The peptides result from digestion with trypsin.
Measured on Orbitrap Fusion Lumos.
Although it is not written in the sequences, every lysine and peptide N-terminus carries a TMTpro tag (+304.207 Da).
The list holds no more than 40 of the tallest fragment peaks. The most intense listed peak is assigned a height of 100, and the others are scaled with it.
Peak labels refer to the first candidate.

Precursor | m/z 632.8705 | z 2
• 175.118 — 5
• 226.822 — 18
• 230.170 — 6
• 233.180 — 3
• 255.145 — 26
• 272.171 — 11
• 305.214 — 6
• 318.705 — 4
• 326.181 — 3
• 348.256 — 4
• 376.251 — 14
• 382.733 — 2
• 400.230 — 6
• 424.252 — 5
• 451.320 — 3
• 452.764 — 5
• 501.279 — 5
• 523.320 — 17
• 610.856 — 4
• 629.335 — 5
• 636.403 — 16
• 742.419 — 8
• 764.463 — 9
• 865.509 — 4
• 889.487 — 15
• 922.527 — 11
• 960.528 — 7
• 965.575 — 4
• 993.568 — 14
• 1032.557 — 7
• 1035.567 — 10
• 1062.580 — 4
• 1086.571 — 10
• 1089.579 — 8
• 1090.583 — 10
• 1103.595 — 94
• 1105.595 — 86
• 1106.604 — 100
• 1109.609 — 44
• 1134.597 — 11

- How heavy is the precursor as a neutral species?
  1263.726 Da, found by subtracting 1.00728 from the m/z and multiplying the difference by 2.

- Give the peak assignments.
  175.118 -> y(1), 255.145 -> y(2)-NH3, 272.171 -> y(2), 305.214 -> cleaved tag, 326.181 -> y(3)-NH3, 348.256 -> a(1), 376.251 -> b(1), 400.230 -> y(4), 501.279 -> y(5), 523.320 -> b(2), 629.335 -> y(6), 636.403 -> b(3), 742.419 -> y(7), 764.463 -> b(4), 865.509 -> b(5), 889.487 -> y(8), 922.527 -> b(6), 965.575 -> a(7), 993.568 -> b(7)

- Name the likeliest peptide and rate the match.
  AFLQTGAPR 0.99

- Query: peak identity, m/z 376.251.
  m/z: 376.251 | Ion: b(1) | Description: the first residue (A), charge 1+

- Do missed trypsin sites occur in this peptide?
  No.